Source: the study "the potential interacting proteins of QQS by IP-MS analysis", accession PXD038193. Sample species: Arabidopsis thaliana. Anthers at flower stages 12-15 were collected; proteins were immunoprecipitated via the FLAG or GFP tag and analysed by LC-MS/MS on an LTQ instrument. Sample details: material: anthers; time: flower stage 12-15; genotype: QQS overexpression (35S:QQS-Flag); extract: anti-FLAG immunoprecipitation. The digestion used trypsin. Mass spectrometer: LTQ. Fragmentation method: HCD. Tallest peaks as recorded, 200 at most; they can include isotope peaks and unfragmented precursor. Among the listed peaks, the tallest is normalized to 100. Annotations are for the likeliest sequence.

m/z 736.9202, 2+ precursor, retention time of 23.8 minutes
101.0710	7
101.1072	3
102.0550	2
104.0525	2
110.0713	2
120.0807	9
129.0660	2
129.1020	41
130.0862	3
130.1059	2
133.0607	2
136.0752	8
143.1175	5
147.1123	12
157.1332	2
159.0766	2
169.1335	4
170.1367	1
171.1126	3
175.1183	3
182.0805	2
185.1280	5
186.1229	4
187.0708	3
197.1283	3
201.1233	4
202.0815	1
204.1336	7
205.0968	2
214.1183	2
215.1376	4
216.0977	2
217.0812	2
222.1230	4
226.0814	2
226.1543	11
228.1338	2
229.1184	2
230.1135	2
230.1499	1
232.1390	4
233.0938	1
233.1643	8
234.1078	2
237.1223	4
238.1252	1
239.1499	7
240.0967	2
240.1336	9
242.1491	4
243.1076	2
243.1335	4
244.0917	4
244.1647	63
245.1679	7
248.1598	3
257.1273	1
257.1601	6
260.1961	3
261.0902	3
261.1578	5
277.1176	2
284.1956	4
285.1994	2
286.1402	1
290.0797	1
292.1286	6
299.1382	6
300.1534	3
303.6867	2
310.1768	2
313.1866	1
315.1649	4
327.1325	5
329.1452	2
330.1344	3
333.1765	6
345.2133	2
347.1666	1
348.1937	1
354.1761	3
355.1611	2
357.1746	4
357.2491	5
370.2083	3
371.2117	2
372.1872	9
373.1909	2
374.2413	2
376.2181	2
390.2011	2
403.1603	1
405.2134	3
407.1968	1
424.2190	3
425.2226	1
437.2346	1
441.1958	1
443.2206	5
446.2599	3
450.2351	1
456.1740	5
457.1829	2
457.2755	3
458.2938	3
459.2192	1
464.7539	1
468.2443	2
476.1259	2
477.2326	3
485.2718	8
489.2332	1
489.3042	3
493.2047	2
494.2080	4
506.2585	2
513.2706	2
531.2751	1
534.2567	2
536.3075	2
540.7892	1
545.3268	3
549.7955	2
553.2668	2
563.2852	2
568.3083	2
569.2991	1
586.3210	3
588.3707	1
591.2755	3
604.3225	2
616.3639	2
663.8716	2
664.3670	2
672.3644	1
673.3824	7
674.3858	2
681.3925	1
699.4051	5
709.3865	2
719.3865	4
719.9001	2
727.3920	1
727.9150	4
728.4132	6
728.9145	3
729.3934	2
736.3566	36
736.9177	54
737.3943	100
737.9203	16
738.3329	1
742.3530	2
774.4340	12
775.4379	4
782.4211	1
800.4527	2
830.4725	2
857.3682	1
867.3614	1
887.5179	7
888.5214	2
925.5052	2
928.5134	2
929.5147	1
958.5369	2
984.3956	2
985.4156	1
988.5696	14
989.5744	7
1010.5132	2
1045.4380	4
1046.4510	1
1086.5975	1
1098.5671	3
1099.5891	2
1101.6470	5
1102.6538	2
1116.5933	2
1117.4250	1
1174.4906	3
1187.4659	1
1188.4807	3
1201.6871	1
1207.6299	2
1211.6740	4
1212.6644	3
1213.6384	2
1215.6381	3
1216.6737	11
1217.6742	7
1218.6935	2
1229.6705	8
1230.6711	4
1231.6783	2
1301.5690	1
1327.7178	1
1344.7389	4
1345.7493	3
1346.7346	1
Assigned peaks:
mz,ion
147.1123,y1 +K
244.1647,y2 +P
357.2491,y3 +L
458.2938,y4 +T
545.3268,y5 +S
616.3639,y6 +A
673.3824,y7 +G
774.4340,y8 +T
887.5179,y9 +I
988.5696,y10 +T
1101.6470,y11 +I
1216.6737,y12 +D
1344.7389,y13 +Q
257.1601,b2 +KQ
372.1872,b3 +D
485.2718,b4 +I
586.3210,b5 +T
699.4051,b6 +I
800.4527,b7 +T
928.5134,b9 +GA
464.7539,b9 2+
1116.5933,b11 +ST
1229.6705,b12 +L
663.8716,b13 2+ +P
129.1020,y1-H2O
130.0862,y1-NH3
226.1543,y2-H2O
1327.7178,y13-NH3
239.1499,b2-H2O
240.1336,b2-NH3
354.1761,b3-H2O
355.1611,b3-NH3
468.2443,b4-NH3
568.3083,b5-H2O
569.2991,b5-NH3
681.3925,b6-H2O
1098.5671,b11-H2O
549.7955,b11-H2O 2+
1211.6740,b12-H2O
101.1072,a1
457.2755,a4
727.9150,parent-H2O 2+
728.4132,parent-NH3 2+
736.9177,parent 2+
129.0660,internal GA
159.0766,internal TG
197.1283,internal IT-H2O
201.1233,internal DI-CO
215.1376,internal IT
216.0977,internal GAS
229.1184,internal DI
230.1135,internal TGA
244.0917,internal QD
357.1746,internal QDI
101.0710,imm. Q
130.1059,y1-H2O 13C
245.1679,y2 13C
373.1909,b3 13C
664.3670,b13 2+ 13C
674.3858,y7 13C
728.9145,parent-NH3 2+ 13C
775.4379,y8 13C
888.5214,y9 13C
929.5147,b9 13C
989.5744,y10 13C
1102.6538,y11 13C
1217.6742,y12 13C
1230.6711,b12 13C
1231.6783,b12 13C2
1345.7493,y13 13C
Candidate: KQDITITGASTLPK (confidence 99%)
Mods: none; Elemental formula: C64H113N17O22; Calculated monoisotopic mass: 1471.8246 Da; Mass error: +0.8 ppm; Intensity explained: 48%; Cleavages seen: 13 of 13